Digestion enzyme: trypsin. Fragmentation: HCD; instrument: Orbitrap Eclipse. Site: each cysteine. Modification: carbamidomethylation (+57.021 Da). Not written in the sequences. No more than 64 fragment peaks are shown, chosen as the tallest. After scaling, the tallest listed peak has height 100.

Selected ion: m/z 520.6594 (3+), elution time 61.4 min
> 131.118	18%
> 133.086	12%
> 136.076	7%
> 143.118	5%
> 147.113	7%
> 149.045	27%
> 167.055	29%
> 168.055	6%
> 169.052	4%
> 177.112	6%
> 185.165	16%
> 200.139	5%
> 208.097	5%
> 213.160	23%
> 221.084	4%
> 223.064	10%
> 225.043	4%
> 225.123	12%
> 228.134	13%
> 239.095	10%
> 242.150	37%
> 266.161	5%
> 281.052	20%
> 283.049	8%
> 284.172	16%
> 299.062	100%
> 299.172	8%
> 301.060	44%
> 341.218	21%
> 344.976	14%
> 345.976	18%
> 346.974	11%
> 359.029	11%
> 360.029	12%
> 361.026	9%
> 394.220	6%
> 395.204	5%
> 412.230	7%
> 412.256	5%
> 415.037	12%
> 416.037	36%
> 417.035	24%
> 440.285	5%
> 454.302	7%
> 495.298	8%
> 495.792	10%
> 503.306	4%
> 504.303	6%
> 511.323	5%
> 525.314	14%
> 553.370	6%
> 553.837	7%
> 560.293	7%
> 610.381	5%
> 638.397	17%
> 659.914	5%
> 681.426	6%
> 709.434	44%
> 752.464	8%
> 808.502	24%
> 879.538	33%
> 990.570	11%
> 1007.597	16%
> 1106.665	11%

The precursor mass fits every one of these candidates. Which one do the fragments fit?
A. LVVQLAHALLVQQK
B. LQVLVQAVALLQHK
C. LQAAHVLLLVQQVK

Option B, LQVLVQAVALLQHK. b and y ions matched in the spectrum: 6 for A, 20 for B and 3 for C.

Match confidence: confident, 99%
Peak labels: 147.113 is y1 | 225.123 is b2-NH3 | 242.150 is b2 | 266.161 is y2-H2O | 284.172 is y2 | 299.172 is int. VQA | 341.218 is b3 | 394.220 is y3-H2O | 395.204 is y3-NH3 | 412.230 is y3 | 412.256 is int. LVQA | 440.285 is int. QVLV | 454.302 is b4 | 495.792 is y9-NH3^2 | 504.303 is y9^2 | 525.314 is y4 | 553.370 is b5 | 553.837 is y10^2 | 610.381 is y11^2 | 638.397 is y5 | 659.914 is y12^2 | 681.426 is b6 | 709.434 is y6 | 752.464 is b7 | 808.502 is y7 | 879.538 is y8 | 990.570 is y9-NH3 | 1007.597 is y9 | 1106.665 is y10